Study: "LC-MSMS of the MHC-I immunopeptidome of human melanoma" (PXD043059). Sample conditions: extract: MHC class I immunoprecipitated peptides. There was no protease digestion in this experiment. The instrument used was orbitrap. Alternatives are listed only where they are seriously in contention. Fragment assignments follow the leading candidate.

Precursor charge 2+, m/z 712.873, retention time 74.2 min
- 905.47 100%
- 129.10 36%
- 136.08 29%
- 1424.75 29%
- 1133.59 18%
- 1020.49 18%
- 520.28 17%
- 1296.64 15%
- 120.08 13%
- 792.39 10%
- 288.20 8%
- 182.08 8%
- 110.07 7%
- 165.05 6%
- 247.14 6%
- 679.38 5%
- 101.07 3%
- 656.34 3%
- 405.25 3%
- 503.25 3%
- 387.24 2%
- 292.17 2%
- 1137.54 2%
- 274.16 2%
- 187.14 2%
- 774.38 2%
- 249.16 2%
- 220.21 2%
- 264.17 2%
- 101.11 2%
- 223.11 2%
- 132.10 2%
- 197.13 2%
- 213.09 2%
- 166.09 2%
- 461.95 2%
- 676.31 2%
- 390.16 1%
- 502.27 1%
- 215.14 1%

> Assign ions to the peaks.
132.10 -> y1, 288.20 -> y2, 679.38 -> y5, 905.47 -> y7, 1020.49 -> y8, 1133.59 -> y9, 1296.64 -> y10, 292.17 -> b2, 405.25 -> b3, 520.28 -> b4, 1137.54 -> b9, 274.16 -> b2-H2O, 387.24 -> b3-H2O, 502.27 -> b4-H2O, 503.25 -> b4-NH3, 101.11 -> a1, 264.17 -> a2, 1424.75 -> prec, 213.09 -> int DP, 390.16 -> int PEY, 774.38 -> int PEYIDR, 136.08 -> Imm-Y

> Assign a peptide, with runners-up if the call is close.
KYLDPEYIDRI
Est. probability: 0.99
Could also be: nothing close

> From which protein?
Dynactin subunit 3 (DCTN3, O75935), residues 66 to 76.

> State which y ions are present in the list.
y1, y2, y5, y7, y8, y9 and y10.